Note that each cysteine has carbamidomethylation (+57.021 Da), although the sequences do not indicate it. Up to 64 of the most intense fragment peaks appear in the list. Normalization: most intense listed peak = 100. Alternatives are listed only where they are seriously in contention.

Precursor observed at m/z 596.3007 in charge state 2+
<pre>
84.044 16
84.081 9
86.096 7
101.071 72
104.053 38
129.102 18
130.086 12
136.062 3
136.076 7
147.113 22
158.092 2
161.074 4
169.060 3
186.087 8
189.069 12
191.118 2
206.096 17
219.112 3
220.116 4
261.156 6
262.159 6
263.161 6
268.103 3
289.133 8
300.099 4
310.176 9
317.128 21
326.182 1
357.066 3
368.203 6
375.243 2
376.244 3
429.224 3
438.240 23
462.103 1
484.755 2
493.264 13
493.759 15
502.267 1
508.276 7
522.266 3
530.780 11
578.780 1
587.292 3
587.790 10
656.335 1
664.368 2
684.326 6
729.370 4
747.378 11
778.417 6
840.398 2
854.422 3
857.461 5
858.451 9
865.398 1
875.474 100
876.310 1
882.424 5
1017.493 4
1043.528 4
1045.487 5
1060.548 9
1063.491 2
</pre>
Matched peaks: 84.044 is imm. Q-NH3, 84.081 is imm. K-NH3, 101.071 is imm. Q, 104.053 is imm. M, 129.102 is y1-H2O+, 130.086 is y1-NH3+, 136.076 is imm. Y, 147.113 is y1+, 158.092 is internal GQ-CO, 161.074 is a2+, 186.087 is internal GQ, 189.069 is b2+, 289.133 is a3+, 300.099 is b3-NH3+, 310.176 is y2+, 317.128 is b3+, 368.203 is internal PNR, 438.240 is y7++, 493.264 is y8-H2O++, 493.759 is y8-NH3++, 502.267 is y8++, 508.276 is y4+, 522.266 is y9-NH3++, 530.780 is y9++, 587.292 is prec-H2O++, 587.790 is prec-NH3++, 684.326 is b6+, 729.370 is internal PNRPTY, 778.417 is y6+, 857.461 is y7-H2O+, 858.451 is y7-NH3+, 865.398 is b8-NH3+, 875.474 is y7+, 882.424 is b8+, 1017.493 is a9+, 1043.528 is y9-NH3+, 1045.487 is b9+, 1060.548 is y9+
Peptide: MGQPNRPTYK (very strong)
Modified residues: none | Elemental formula: C51H82N16O15S | Calculated mass: 1190.5866 Da | Precursor error: +0.2 ppm | Intensity explained: 84% | Backbone bonds with an ion: 7 of 9 | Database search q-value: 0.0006 | Observed mass: 1190.587 Da

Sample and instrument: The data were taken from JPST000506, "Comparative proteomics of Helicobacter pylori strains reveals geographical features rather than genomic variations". Sample conditions: organism: Helicobacter pylori. Proteins were cut into peptides with trypsin.